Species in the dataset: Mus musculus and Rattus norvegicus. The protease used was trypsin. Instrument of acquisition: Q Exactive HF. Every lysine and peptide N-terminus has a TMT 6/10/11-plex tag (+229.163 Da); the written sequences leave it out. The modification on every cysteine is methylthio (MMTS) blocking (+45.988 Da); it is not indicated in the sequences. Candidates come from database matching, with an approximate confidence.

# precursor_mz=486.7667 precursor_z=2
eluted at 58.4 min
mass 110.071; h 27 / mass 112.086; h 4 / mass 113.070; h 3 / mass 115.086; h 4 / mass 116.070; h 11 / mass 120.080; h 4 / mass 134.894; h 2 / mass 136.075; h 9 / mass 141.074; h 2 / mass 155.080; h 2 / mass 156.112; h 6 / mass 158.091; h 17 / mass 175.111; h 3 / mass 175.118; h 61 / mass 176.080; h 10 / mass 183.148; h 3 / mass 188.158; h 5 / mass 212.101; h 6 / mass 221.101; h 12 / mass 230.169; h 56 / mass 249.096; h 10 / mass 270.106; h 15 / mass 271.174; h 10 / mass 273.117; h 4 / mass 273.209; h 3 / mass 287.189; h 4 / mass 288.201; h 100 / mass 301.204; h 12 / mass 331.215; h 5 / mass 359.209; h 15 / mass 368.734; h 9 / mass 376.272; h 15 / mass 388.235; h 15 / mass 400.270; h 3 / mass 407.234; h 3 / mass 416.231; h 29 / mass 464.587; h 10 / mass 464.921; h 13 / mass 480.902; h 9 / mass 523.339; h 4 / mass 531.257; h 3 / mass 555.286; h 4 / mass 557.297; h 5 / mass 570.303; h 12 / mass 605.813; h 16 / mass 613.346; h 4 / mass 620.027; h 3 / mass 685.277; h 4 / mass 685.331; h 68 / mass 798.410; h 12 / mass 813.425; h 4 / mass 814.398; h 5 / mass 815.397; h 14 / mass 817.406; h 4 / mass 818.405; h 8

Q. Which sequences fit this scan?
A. GEPGDLR, 0.85

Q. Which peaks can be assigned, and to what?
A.
m/z 112.086: imm. R-NH3
m/z 155.080: internal-PG
m/z 158.091: y1-NH3
m/z 175.118: y1
m/z 230.169: cleaved tag
m/z 270.106: internal-PGD
m/z 271.174: y2-NH3
m/z 287.189: b1
m/z 288.201: y2
m/z 388.235: a2
m/z 416.231: b2
m/z 557.297: y5
m/z 570.303: b4
m/z 685.331: b5
m/z 798.410: b6

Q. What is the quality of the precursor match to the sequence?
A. Theory gives m/z 486.7692; the error is then -5.2 ppm.